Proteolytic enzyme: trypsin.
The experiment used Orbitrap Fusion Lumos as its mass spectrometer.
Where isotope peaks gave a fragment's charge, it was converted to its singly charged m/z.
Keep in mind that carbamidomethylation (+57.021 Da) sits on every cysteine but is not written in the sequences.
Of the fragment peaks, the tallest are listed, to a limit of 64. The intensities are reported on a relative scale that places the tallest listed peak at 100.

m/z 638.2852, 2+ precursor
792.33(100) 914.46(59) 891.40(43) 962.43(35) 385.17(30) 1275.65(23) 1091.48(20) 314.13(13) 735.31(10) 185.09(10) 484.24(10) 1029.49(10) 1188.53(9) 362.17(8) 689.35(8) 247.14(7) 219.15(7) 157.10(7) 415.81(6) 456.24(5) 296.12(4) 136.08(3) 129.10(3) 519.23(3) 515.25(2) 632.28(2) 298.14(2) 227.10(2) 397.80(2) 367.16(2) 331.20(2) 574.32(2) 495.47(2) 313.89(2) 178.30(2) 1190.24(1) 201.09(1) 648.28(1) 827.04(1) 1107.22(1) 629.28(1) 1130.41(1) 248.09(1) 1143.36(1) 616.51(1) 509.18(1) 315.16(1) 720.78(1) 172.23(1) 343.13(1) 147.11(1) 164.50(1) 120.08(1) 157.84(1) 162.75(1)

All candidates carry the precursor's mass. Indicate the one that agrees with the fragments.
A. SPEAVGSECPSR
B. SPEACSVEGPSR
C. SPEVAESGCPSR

A

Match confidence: 99%
Ion assignments: 792.33 is y7+ | 891.40 is y8+ | 962.43 is y9+ | 385.17 is b4+ | 1091.48 is y10+ | 314.13 is b3+ | 735.31 is y6+ | 185.09 is b2+ | 484.24 is b5+ | 1188.53 is y11+ | 157.10 is a2+ | 456.24 is a5+ | 296.12 is b3-H2O+ | 519.23 is y4+ | 298.14 is internal-PEA | 227.10 is internal-PE | 367.16 is b4-H2O+ | 201.09 is internal-EA | 648.28 is y5+ | 629.28 is precursor-H2O++ | 315.16 is internal-AVGS